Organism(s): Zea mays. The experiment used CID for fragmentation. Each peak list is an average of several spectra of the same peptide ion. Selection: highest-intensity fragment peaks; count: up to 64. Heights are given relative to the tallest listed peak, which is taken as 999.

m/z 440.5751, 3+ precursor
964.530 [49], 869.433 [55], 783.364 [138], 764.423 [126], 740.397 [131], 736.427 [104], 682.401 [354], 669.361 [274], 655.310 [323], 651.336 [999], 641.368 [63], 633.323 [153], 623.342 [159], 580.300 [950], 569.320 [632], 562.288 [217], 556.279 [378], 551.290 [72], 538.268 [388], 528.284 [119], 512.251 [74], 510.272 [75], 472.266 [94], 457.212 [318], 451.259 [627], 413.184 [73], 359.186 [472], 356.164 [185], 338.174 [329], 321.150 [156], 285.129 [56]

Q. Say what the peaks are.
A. 338.174 y2, 451.259 y3, 580.300 y4, 651.336 y5, 764.423 y6, 964.530 y8, 356.164 b3, 457.212 b4, 556.279 b5, 669.361 b6, 740.397 b7, 869.433 b8, 321.150 y2-NH3, 562.288 y4-H2O, 633.323 y5-H2O, 538.268 b5-H2O, 528.284 a5, 641.368 a6, 285.129 internal FH

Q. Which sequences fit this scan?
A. AFHTVLAEIYR (secure, 99%)